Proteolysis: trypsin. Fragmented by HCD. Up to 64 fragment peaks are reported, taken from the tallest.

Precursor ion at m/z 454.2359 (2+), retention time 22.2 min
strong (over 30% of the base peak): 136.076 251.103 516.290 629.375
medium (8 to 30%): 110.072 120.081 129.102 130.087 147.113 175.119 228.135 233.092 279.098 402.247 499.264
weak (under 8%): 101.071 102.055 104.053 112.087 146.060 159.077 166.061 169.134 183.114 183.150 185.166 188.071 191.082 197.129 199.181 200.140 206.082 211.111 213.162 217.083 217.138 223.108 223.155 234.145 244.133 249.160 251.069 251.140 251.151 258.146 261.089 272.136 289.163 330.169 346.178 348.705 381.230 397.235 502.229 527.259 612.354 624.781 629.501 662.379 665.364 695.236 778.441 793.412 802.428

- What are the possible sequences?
  DYININR
Confidence: near certain, 99%

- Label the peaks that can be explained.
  {"112.087": "imm R-NH3", "136.076": "imm Y", "175.119": "y1", "200.140": "internal IN-CO", "228.135": "internal IN", "251.103": "a2", "261.089": "b2-H2O", "272.136": "y2-NH3", "279.098": "b2", "289.163": "y2", "402.247": "y3", "499.264": "y4-NH3", "516.290": "y4", "629.375": "y5"}

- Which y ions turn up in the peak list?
  y1, y2, y3, y4 and y5.